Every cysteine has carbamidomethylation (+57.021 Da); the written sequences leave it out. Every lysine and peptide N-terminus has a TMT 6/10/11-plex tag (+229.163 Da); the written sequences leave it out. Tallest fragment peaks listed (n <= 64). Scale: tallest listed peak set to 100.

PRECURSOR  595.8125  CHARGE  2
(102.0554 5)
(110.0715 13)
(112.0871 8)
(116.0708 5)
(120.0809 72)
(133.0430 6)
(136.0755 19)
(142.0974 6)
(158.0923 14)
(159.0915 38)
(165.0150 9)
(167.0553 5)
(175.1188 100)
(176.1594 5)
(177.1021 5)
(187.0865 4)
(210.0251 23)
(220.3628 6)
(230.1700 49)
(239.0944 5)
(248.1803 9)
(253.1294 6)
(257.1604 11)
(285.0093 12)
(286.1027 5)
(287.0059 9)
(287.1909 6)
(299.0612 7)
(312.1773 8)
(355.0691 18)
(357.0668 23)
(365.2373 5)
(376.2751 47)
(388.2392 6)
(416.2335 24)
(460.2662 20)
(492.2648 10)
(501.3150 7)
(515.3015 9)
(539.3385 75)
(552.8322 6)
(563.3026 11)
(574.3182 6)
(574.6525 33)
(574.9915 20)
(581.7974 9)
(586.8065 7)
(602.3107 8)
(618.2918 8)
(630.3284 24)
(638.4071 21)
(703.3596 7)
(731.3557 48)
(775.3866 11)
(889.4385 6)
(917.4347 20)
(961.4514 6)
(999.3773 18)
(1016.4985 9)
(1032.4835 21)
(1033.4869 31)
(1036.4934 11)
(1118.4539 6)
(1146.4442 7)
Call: GEWEWVR
Chance of being right: 0.99
Modifications: only the fixed ones
Calculated monoisotopic mass: 1189.6083 Da
Bonds covered: 6 of 6
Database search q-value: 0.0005
Precursor neutral mass: 1189.610 Da
Annotated peaks: 102.0554 is imm(E); 112.0871 is imm(R-NH3); 158.0923 is y1-NH3; 159.0915 is imm(W); 175.1188 is y1; 230.1700 is intact tag; 257.1604 is y2-NH3; 287.1909 is b1; 388.2392 is a2; 416.2335 is b2; 460.2662 is y3; 574.3182 is a3; 586.8065 is prec-H2O++; 602.3107 is b3; 703.3596 is a4; 731.3557 is b4; 775.3866 is y5; 889.4385 is a5; 917.4347 is b5; 1016.4985 is b6

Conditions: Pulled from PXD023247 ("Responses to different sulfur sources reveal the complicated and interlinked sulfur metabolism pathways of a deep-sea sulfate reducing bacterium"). The sample was taken from Oceanidesulfovibrio marinus. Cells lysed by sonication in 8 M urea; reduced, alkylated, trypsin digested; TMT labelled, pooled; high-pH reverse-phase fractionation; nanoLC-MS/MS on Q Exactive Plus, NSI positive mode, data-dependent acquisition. Sample conditions: run type: fraction series; strain: CS1; material: cells. enzyme=trypsin. Fragmentation: HCD; instrument: Q Exactive Plus.